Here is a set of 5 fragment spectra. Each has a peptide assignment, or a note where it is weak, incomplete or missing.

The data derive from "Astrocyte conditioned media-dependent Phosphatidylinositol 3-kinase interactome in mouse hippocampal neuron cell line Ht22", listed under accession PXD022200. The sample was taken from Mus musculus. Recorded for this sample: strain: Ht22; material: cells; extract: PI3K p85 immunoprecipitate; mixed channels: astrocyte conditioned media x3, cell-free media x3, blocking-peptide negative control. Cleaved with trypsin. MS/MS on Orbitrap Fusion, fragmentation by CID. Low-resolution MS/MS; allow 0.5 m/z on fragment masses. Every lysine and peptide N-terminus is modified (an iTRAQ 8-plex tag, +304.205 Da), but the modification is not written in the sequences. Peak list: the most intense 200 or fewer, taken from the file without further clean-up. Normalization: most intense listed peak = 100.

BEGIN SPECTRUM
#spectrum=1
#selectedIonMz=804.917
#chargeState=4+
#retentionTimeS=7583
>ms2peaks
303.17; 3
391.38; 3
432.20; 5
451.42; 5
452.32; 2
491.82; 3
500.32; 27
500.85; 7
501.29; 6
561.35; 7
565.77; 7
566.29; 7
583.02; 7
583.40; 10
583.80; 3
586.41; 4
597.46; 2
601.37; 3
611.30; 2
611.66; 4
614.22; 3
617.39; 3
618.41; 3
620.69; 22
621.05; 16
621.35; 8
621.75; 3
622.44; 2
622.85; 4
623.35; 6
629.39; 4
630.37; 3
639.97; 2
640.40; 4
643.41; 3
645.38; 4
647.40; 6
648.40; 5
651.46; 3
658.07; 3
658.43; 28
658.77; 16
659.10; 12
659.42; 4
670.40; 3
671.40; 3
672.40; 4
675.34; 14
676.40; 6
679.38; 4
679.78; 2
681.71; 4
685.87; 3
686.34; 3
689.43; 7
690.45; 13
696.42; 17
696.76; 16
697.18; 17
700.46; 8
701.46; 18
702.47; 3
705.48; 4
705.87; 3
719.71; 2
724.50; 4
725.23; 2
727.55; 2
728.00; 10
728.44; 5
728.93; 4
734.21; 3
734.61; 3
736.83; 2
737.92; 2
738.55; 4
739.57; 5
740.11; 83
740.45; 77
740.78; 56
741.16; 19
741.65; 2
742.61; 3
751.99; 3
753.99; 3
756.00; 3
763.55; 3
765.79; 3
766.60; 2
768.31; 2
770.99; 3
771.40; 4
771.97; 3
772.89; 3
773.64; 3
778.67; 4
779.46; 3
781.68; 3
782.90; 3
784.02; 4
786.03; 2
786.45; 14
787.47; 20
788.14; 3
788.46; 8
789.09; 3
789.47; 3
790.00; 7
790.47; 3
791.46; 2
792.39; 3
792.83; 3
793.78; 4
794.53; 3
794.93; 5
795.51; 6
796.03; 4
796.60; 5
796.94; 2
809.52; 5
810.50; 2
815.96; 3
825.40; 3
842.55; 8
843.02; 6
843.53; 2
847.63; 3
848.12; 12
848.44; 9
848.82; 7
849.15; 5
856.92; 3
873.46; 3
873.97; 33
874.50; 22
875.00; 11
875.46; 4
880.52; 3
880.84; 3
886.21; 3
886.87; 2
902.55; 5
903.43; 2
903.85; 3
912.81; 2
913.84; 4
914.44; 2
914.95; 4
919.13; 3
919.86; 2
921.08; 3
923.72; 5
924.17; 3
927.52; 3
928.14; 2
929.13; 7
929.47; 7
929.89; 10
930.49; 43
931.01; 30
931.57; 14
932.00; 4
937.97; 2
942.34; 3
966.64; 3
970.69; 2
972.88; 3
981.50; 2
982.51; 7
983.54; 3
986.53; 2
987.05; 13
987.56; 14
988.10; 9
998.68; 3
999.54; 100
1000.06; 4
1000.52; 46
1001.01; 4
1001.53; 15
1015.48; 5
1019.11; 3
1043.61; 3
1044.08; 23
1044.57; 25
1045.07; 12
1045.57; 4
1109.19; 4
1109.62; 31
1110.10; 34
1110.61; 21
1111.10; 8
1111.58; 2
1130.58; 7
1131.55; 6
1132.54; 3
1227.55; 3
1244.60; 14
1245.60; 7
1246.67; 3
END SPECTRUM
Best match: KEQQNAFYEILNMPNLNEEQR
Estimated confidence: very strong, 99%
Backbone bonds with an ion: 9 of 20; Protein match: Immunoglobulin G-binding protein A (spa, P38507); Position in protein: 160-180; Cleavage: one end was not made by the enzyme
Marked peaks: 303.17 is y2; 432.20 is y3; 675.34 is y5; 999.54 is y8; 500.32 is y8^2+; 1130.58 is y9; 1244.60 is y10; 728.00 is b7^2+; 873.97 is b9^2+; 930.49 is b10^2+; 987.05 is b11^2+; 1044.08 is b12^2+; 1109.62 is b13^2+; 676.40 is y5 iso1; 1131.55 is y9 iso1; 1245.60 is y10 iso1

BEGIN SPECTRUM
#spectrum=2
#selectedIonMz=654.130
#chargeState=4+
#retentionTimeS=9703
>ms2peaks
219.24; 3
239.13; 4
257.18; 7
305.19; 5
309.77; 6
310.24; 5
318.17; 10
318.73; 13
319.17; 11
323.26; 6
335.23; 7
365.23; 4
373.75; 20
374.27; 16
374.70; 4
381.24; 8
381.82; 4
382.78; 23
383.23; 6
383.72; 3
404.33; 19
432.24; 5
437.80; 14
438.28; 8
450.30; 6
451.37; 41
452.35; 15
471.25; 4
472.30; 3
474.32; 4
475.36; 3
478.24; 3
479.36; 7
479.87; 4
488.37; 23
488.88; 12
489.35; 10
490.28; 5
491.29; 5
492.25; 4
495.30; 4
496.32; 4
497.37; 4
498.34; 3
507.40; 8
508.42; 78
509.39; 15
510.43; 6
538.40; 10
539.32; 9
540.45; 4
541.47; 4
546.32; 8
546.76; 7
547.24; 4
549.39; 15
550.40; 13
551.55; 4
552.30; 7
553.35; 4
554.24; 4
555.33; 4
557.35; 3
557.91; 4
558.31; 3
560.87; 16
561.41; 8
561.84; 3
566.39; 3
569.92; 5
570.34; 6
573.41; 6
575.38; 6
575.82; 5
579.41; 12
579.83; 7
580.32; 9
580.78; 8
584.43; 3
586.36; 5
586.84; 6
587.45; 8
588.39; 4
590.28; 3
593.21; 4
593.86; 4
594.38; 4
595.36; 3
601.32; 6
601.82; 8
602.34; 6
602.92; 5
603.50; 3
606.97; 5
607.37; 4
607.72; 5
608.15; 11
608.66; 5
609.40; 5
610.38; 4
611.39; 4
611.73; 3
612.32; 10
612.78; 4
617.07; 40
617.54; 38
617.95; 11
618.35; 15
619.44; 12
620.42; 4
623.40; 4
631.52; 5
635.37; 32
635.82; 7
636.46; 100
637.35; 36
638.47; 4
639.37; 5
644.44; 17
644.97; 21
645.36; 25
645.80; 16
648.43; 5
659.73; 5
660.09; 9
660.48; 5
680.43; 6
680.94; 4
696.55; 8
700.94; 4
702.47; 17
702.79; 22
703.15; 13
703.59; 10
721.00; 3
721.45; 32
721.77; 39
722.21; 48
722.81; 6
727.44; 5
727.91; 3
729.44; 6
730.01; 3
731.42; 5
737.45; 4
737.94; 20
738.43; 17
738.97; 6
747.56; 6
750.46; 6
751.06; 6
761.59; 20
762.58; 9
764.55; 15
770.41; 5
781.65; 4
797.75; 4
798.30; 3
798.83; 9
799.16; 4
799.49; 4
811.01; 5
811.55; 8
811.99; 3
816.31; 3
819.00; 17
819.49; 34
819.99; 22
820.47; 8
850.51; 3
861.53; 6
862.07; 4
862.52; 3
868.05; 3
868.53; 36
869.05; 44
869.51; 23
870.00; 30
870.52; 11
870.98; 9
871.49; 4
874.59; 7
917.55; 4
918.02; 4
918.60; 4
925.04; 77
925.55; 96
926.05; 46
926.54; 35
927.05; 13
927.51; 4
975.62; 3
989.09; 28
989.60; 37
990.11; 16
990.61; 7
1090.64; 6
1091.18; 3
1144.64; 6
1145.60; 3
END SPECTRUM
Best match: VPFILTYDFVHVIQQGK via the M+1 peak
Estimated confidence: very strong, 99%
Backbone bonds with an ion: 12 of 16; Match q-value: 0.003
Marked peaks: 451.37 is y1; 508.42 is y2; 636.46 is y3; 764.55 is y4; 382.78 is y4^2+; 737.94 is y10^2+; 404.33 is b1; 648.43 is b3; 761.59 is b4; 874.59 is b5; 975.62 is b6; 819.00 is b11^2+; 868.53 is b12^2+; 925.04 is b13^2+; 989.09 is b14^2+; 452.35 is y1 iso1; 509.39 is y2 iso1; 637.35 is y3 iso1; 762.58 is b4 iso1

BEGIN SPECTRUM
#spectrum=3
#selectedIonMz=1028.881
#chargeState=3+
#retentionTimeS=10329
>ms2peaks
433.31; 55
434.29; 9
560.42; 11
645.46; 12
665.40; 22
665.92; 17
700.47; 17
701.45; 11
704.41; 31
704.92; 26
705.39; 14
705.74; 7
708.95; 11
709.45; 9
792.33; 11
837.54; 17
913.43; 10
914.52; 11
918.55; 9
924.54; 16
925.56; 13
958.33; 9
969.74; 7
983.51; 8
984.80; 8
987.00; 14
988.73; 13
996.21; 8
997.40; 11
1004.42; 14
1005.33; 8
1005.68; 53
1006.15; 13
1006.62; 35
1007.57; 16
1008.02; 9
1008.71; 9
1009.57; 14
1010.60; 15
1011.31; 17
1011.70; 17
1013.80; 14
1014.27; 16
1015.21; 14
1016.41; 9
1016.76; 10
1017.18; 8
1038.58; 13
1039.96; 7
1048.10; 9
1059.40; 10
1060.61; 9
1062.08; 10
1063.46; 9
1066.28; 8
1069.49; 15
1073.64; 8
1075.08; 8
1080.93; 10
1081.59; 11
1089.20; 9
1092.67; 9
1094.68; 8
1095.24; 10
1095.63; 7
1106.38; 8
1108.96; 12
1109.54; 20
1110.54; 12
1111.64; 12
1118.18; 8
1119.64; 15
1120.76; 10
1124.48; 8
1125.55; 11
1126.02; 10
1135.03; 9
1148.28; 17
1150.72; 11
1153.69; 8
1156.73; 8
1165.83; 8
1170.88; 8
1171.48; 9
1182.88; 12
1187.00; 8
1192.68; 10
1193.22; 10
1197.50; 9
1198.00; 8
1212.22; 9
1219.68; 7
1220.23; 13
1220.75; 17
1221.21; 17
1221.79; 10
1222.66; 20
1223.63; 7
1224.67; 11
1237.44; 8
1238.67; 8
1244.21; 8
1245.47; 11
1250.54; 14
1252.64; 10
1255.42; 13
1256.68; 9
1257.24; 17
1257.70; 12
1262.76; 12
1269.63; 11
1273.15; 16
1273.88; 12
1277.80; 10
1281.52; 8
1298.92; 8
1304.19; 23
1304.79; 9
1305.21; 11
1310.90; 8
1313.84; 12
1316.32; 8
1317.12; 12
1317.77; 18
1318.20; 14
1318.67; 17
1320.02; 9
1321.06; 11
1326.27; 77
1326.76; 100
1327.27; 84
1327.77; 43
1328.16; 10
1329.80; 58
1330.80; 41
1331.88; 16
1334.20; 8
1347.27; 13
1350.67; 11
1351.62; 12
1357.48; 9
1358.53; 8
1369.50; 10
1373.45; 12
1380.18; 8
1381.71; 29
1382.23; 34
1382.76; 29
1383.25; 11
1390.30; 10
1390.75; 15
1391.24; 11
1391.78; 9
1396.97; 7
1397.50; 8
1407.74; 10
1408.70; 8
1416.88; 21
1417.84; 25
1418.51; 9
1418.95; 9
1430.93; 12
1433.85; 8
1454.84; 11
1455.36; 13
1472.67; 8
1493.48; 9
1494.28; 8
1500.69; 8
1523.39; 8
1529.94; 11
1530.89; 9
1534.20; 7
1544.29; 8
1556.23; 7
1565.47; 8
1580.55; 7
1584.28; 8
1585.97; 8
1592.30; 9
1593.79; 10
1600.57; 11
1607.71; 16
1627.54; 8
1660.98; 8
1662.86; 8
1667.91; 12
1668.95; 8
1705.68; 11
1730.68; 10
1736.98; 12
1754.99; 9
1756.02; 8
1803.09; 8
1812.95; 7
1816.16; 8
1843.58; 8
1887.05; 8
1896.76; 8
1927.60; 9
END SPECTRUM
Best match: QPDFMDALQGFLSPLNPAHQLGNLR via the M+1 peak
Estimated confidence: strong, 95%
Backbone bonds with an ion: 17 of 24; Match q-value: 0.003; Protein match: Phosphatidylinositol 4,5-bisphosphate 3-kinase catalytic subunit alpha isoform (Pik3ca, P42337); Position in protein: 741-765
Marked peaks: 700.47 is y6; 837.54 is y7; 1005.68 is y9; 1119.64 is y10; 1329.80 is y12; 665.40 is y12^2+; 1416.88 is y13; 708.95 is y13^2+; 1529.94 is y14; 1220.23 is y22^2+; 1277.80 is y23^2+; 1326.27 is y24^2+; 433.31 is b1; 645.46 is b3; 1038.58 is b6; 1109.54 is b7; 1222.66 is b8; 1350.67 is b9; 1407.74 is b10; 704.41 is b10^2+; 1667.91 is b12; 1754.99 is b13; 1192.68 is b19^2+; 1256.68 is b20^2+; 1455.36 is b24^2+; 1390.75 is b10-NH3; 434.29 is b1 iso1; 1110.54 is b7 iso1; 1120.76 is y10 iso1; 1223.63 is b8 iso1; 1330.80 is y12 iso1; 1408.70 is b10 iso1; 1530.89 is y14 iso1; 1668.95 is b12 iso1; 1756.02 is b13 iso1

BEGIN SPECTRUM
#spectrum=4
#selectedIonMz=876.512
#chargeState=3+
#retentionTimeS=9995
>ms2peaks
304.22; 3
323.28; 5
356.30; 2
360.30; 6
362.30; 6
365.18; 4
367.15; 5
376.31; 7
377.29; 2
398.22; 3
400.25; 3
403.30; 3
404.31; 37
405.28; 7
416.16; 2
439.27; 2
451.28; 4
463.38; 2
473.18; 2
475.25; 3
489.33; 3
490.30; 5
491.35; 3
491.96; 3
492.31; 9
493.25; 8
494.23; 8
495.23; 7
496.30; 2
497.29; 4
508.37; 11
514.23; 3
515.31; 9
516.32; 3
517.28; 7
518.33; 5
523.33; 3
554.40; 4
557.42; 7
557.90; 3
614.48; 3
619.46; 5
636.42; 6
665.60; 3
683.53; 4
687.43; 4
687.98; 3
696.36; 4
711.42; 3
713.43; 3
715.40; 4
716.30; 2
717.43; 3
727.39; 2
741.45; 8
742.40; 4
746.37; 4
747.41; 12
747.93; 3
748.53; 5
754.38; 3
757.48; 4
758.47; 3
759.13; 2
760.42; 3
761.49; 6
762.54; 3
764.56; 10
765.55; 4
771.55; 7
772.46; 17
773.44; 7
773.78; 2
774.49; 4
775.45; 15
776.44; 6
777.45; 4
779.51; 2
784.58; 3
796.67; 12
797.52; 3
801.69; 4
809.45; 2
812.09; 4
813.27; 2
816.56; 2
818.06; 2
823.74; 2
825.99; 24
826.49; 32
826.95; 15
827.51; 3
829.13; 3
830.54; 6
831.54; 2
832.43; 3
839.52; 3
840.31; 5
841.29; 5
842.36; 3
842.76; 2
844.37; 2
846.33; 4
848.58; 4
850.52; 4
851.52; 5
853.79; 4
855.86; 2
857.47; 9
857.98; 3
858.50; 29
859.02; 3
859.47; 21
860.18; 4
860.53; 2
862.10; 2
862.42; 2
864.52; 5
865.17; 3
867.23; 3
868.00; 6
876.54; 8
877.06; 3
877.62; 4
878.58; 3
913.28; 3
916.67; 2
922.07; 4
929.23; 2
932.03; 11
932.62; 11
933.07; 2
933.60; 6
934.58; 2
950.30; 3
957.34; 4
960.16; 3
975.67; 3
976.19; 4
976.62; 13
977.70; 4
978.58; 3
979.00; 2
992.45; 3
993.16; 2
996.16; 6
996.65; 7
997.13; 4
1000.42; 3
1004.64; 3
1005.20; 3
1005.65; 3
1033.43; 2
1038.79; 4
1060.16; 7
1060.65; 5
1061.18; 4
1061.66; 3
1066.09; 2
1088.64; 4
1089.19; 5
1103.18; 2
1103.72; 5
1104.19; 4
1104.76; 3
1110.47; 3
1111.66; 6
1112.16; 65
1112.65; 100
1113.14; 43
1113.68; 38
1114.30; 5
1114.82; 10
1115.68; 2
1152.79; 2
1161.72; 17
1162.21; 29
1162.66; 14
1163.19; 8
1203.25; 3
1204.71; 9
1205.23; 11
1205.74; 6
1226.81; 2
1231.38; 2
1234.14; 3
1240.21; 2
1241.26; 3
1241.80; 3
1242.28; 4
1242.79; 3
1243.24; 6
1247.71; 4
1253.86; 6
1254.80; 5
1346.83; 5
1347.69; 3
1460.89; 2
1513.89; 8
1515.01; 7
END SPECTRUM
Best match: VPFILTYDFIHVIQQGK via the M+1 peak
Estimated confidence: strong, 90%
Backbone bonds with an ion: 9 of 16; Protein match: Phosphatidylinositol 4,5-bisphosphate 3-kinase catalytic subunit beta isoform (Pik3cb, Q8BTI9); Position in protein: 950-966
Marked peaks: 508.37 is y2; 636.42 is y3; 764.56 is y4; 976.62 is y6; 1113.68 is y7; 1226.81 is y8; 1112.16 is y16^2+; 404.31 is b1; 761.49 is b4; 975.67 is b6; 1513.89 is b10; 825.99 is b11^2+; 932.03 is b13^2+; 747.41 is y4-NH3; 376.31 is a1; 405.28 is b1 iso1; 762.54 is b4 iso1; 765.55 is y4 iso1; 977.70 is y6 iso1; 1515.01 is b10 iso1

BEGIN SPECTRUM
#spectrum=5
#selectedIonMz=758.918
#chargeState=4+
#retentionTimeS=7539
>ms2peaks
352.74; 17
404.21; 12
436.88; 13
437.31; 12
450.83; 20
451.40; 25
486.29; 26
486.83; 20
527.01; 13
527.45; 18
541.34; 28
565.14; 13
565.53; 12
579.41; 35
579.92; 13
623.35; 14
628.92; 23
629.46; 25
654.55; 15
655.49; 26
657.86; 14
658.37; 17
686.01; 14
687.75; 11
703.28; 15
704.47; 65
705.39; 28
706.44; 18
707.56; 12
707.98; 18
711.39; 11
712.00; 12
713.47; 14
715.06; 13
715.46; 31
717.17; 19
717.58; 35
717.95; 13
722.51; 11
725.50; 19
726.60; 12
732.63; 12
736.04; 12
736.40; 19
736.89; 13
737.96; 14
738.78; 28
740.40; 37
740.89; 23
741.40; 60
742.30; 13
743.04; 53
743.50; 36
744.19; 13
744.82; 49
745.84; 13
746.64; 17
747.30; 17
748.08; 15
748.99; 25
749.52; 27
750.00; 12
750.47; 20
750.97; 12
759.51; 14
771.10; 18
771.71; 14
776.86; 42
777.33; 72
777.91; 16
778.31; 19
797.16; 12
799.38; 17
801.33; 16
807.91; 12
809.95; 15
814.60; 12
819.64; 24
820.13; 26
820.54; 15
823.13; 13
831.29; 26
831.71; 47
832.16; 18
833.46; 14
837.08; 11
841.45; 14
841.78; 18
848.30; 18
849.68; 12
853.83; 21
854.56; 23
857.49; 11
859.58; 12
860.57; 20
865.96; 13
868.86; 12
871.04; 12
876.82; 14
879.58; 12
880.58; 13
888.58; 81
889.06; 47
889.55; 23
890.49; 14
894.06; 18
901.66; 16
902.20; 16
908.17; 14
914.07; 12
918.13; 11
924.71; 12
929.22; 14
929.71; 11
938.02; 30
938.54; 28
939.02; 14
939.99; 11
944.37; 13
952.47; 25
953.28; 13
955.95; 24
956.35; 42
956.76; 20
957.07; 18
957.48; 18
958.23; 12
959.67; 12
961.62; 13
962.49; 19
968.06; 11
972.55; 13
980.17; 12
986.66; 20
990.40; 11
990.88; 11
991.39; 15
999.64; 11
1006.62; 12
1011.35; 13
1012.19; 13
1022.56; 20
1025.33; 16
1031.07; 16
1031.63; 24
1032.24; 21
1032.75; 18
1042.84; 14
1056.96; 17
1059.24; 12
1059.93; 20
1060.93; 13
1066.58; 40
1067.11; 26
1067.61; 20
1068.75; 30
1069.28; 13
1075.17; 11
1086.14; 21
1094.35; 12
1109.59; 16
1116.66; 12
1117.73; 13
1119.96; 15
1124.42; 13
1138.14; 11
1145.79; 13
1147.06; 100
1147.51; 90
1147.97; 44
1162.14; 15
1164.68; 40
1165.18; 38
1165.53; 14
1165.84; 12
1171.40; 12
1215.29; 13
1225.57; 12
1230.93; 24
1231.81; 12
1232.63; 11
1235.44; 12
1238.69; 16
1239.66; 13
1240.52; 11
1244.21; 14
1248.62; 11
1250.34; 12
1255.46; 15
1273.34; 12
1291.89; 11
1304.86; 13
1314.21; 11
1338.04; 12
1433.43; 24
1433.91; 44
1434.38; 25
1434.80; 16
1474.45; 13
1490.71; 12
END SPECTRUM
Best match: VHYPVAWVNTM[+15.9949]VFDFKGQLR via the M+1 peak
Estimated confidence: weak, 60%
Also possible: VHYPVAWVNTM[+15.9949]VFDFKGQ[+0.9840]LR (weak, 40%)
Protein match: Phosphatidylinositol 4,5-bisphosphate 3-kinase catalytic subunit beta isoform (Pik3cb, Q8BTI9); Position in protein: 428-447
Marked peaks (top candidate): 831.71 is y11^2+; 888.58 is y12^2+; 938.02 is y13^2+; 1031.07 is y14^2+; 1066.58 is y15^2+; 744.82 is y16^3+; 1164.68 is y17^2+; 776.86 is y17^3+; 404.21 is b1; 541.34 is b2; 704.47 is b3; 579.41 is b7^2+; 809.95 is b11^2+; 859.58 is b12^2+; 705.39 is b3 iso1